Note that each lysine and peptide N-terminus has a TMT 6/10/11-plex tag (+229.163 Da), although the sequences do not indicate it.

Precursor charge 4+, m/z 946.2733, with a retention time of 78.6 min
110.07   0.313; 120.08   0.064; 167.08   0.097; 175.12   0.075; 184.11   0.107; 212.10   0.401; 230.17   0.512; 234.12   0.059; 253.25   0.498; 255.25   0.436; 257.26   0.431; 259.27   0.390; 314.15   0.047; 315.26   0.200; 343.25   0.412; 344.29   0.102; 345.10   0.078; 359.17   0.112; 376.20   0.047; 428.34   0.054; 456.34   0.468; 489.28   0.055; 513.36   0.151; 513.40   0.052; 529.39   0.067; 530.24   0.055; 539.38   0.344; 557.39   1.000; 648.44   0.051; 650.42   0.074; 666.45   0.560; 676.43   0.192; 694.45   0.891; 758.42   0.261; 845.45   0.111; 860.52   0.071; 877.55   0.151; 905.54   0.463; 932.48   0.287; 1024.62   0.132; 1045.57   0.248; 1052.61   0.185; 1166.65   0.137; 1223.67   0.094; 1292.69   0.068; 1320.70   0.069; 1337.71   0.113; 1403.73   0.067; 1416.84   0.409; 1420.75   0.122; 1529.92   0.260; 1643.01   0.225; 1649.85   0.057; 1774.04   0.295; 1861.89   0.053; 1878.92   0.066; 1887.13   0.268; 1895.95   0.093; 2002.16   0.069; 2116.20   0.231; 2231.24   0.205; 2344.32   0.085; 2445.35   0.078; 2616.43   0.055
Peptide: unidentified
Observed mass: 3781.064 Da

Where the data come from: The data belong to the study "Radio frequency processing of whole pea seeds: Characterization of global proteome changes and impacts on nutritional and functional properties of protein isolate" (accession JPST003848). Sampled organism(s): Lathyrus oleraceus subsp. oleraceus. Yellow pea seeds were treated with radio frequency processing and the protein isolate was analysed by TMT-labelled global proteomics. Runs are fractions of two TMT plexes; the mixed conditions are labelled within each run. Conditions of this sample: material: seed protein isolate. Digestion protease: trypsin. Instrument: Q Exactive.